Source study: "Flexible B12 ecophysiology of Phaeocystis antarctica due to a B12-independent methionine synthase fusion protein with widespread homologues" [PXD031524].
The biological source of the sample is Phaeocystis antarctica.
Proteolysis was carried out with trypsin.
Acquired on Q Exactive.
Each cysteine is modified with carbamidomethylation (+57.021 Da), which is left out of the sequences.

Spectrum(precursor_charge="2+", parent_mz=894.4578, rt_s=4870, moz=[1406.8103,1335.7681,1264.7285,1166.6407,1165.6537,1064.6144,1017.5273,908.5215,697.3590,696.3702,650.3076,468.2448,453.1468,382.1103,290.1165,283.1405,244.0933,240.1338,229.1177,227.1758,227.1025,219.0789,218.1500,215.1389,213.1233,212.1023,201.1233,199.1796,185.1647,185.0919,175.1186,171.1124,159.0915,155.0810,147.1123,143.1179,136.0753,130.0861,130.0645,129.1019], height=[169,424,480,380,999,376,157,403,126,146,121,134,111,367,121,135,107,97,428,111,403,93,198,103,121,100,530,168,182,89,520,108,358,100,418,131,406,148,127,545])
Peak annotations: y1 at 175.1186; y6 at 696.3702; y8 at 908.5215; y10 at 1064.6144; y11 at 1165.6537; y12 at 1264.7285; y13 at 1335.7681; y14 at 1406.8103; b3 at 382.1103; b4 at 453.1468; int(AV-CO) at 143.1179; int(AV) at 171.1124; int(VT) at 201.1233; int(M[Oxidation]A) at 219.0789; int(M[Oxidation]AA) at 290.1165; immonium Y at 136.0753
First choice: M[Oxidation]SM[Oxidation]AAVTGVLVTYSGLR
Conf.: high
Molecular formula: C76H130N20O25S2 | Calculated mass: 1786.8957 Da | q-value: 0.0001 | From protein: Uncharacterized protein (PANT1444_LOCUS4317, A0A7S0E5Z5) | Protein's organism: Phaeocystis antarctica | Measured neutral mass: 1786.901 Da | Residues the ladder does not order: M1-M3, G8-V9, L10-V11, T12-L16